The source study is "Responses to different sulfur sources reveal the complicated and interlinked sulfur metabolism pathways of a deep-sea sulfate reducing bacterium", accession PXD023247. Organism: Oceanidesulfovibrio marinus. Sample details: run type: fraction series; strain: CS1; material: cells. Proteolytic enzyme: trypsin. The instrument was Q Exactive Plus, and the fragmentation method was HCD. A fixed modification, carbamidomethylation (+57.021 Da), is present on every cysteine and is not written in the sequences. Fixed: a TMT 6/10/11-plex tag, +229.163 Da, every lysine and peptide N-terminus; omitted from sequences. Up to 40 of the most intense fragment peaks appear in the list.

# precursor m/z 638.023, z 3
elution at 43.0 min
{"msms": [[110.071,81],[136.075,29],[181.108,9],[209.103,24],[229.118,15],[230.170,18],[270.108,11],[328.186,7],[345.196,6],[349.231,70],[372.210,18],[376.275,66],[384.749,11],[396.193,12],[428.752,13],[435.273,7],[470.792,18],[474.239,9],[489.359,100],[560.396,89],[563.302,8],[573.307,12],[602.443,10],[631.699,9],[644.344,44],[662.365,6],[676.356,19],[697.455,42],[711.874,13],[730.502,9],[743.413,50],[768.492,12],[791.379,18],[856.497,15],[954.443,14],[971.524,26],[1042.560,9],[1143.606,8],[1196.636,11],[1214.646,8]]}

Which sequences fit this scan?
EVADM(ox)YVEGAILK (high)

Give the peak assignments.
136.075 = Imm-Y, 230.170 = whole tag, 376.275 = y1, 489.359 = y2, 602.443 = y3, 644.344 = b4, 730.502 = y5, 791.379 = b5, 954.443 = b6
Apparently also in the isolation window: DEVAVLDATAHALK/3 at m/z 637.70, with 474.239 = b2, 560.396 = y3, 573.307 = b3, 697.455 = y4, 743.413 = b5, 768.492 = y5, 856.497 = b6, 971.524 = b7, 1042.560 = b8, 1143.606 = b9, 1214.646 = b10